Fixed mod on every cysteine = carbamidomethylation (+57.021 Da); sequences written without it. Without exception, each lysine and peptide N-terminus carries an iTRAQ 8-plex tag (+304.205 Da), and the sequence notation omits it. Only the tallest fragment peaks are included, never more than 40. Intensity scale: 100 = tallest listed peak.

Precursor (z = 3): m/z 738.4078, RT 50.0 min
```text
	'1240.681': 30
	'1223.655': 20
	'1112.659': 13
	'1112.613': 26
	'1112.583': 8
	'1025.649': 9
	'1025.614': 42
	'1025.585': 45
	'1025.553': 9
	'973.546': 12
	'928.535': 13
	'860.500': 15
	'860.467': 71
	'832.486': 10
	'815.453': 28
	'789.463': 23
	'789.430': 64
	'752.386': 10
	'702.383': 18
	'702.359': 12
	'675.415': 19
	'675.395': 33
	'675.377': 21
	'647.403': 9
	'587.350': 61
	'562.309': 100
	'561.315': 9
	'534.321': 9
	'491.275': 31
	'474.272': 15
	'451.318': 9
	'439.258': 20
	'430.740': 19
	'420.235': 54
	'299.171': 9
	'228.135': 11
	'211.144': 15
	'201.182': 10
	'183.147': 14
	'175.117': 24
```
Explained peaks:
175.117,y1
474.272,y4
587.350,y5
702.383,y6
815.453,y7
928.535,y8
1025.585,y9
1112.613,y10
1240.681,y11
420.235,b1
491.275,b2
562.309,b3
675.395,b4
789.430,b5
860.467,b6
973.546,b7
1223.655,y11-NH3
534.321,a3
183.147,internal PL-CO
211.144,internal PL
299.171,internal ALN
Possible peptides:
* DAALNAIQSPLLDIGIER [99%]
Mods: only the fixed ones
Formula: C90[13C]7H165N26[15N]O31
Precursor mass error: -16.0 ppm
Intensity explained: 71%
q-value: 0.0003
Residues the ladder does not order: G15-E17

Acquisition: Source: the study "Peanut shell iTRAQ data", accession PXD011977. The sample analysed here came from Arachis hypogaea. Experimental condition: run type: fraction series; material: shell; extract: high-pH reversed-phase peptide fraction; itraq channels: mixed treatment conditions. The protease here was trypsin. Data were collected on TripleTOF 5600.